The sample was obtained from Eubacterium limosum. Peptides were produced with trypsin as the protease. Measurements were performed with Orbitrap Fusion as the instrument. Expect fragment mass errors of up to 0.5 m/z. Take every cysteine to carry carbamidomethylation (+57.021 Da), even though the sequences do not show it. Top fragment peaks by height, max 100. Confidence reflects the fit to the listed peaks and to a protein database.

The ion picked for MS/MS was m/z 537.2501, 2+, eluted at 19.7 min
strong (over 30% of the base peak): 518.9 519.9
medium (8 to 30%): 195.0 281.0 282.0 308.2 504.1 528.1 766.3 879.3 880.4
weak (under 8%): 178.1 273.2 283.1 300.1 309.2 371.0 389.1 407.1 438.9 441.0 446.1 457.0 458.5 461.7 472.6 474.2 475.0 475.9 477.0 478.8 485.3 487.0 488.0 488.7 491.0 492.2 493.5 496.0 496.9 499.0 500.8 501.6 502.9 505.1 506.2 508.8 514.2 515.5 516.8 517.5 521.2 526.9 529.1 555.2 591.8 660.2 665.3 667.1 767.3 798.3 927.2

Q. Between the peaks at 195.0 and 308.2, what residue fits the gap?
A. The match is leucine or isoleucine (L/I): gap 113.2, residue mass 113.1.

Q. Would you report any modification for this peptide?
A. No, nothing to report.

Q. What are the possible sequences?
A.
1) GHITEEMEK (confidence 99%)

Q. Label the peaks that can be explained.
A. 407.1 [y3] | 665.3 [y5] | 766.3 [y6] | 879.3 [y7] | 508.8 [y8++] | 195.0 [b2] | 308.2 [b3] | 798.3 [b7] | 178.1 [b2-NH3] | 528.1 [precursor-H2O++] | 767.3 [y6 isotope] | 880.4 [y7 isotope]

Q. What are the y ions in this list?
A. y3, y5, y6, y7 and y8.